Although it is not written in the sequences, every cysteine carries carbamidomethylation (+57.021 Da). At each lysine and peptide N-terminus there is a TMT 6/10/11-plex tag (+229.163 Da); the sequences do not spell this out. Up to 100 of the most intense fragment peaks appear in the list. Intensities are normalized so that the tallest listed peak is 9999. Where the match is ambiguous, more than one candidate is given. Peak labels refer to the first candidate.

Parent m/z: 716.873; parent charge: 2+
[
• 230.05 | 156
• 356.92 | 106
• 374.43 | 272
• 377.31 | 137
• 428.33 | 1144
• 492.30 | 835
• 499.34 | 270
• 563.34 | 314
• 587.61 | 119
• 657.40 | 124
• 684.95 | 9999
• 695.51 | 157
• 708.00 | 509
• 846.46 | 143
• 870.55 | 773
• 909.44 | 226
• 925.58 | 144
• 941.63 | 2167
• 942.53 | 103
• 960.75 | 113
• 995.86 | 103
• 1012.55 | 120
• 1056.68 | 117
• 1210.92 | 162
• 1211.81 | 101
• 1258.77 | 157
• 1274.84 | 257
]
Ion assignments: y4 374.43, y10 870.55, y11 +A 941.63, b1 +M[Oxidation] 377.31, b2 +D 492.30, b3 +A 563.34, b12 1258.77, p-18^2+ 708.00
Ranked matches:
- M[Oxidation]DAPVSGGVGAAR: 0.99
Modified residues: oxidation on M1
Formula: C56[13C]4H102N17[15N]O20S
Share of listed intensity explained: 27%
Bonds covered: 5 of 12
Source protein: 3-hydroxyisobutyrate dehydrogenase, mitochondrial (Hibadh, Q99L13)
Species: Mus musculus
Peptide ends: one end was not made by the enzyme
Order not shown by the fragments: P4-V9, G10-A12

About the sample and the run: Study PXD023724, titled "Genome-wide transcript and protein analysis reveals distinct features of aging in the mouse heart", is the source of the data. Source species: Mus musculus. Sample details: strain: Diversity Outbred; material: heart; mixed in run: 10 mice of ages 6, 12 and 18 months, both sexes. Digestion was done with trypsin. For these measurements the instrument was Orbitrap Fusion and fragmentation was done by CID. Expect fragment mass errors of up to 0.5 m/z.